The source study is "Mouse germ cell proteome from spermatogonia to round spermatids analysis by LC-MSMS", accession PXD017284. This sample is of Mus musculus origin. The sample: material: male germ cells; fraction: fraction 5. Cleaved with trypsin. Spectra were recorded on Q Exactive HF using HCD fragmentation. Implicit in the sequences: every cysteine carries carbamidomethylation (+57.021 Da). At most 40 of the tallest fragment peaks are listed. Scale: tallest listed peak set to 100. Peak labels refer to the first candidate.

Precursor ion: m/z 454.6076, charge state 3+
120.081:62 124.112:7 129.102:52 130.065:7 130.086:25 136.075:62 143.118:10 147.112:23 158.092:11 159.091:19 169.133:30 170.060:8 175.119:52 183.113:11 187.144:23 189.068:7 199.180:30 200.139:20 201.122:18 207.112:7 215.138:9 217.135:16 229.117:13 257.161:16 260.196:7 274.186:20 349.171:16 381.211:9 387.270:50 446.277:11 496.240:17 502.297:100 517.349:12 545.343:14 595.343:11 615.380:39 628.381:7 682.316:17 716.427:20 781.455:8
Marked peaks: 120.081 [immonium F]; 158.092 [y1-NH3+]; 175.119 [y1+]; 183.113 [int VT-H2O]; 187.144 [int TL-CO]; 201.122 [int VT]; 215.138 [int TL]; 229.117 [int LD]; 257.161 [y2-NH3+]; 274.186 [y2+]; 387.270 [y3+]; 446.277 [b4+]; 502.297 [y4+]; 517.349 [a5+]; 545.343 [b5+]; 615.380 [y5+]; 628.381 [b6-H2O+]; 716.427 [y6+]
Likeliest peptide: KIFGVTTLDIVR
Confidence in the match: 99%
PTMs: none; Molecular formula: C63H108N16O17; Monoisotopic mass: 1360.8078 Da; Share of listed intensity explained: 54%; Bond coverage: 8 of 11; Protein: Malate dehydrogenase, mitochondrial (Mdh2, P08249); Protein positions: 165-176; Measured neutral mass: 1360.801 Da